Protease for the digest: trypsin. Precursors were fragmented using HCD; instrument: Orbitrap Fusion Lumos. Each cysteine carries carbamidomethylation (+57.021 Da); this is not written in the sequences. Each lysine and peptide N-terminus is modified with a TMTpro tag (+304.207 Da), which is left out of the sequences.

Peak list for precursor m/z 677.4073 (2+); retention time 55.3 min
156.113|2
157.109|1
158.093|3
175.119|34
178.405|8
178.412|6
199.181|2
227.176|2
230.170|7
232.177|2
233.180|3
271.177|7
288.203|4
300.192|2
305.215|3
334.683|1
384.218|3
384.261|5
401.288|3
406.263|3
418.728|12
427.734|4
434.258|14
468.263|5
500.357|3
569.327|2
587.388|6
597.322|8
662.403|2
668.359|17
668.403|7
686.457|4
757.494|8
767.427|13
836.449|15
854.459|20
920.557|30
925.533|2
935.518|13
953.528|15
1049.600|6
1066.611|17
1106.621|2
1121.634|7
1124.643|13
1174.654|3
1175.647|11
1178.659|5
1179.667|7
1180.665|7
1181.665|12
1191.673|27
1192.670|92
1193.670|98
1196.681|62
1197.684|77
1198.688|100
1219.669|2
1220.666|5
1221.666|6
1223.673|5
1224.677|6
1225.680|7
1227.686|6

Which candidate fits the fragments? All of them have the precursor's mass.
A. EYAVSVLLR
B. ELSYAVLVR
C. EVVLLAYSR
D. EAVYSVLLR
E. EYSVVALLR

A
Ion types: b and y; matched: 15 for A, 3 for B, 3 for C, 11 for D and 9 for E.

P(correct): 99%
Fragment assignments:
ion	m/z
y1-H2O	157.109
y1-NH3	158.093
y1	175.119
y2-NH3	271.177
y2	288.203
int. SVL	300.192
intact tag	305.215
y3-NH3	384.261
y3	401.288
a1	406.263
b1	434.258
y4	500.357
a2	569.327
y5	587.388
b2	597.322
b3	668.359
precursor-H2O(2+)	668.403
y6	686.457
y7	757.494
b4	767.427
b5-H2O	836.449
b5	854.459
y8	920.557
a6	925.533
b6-H2O	935.518
b6	953.528
b7	1066.611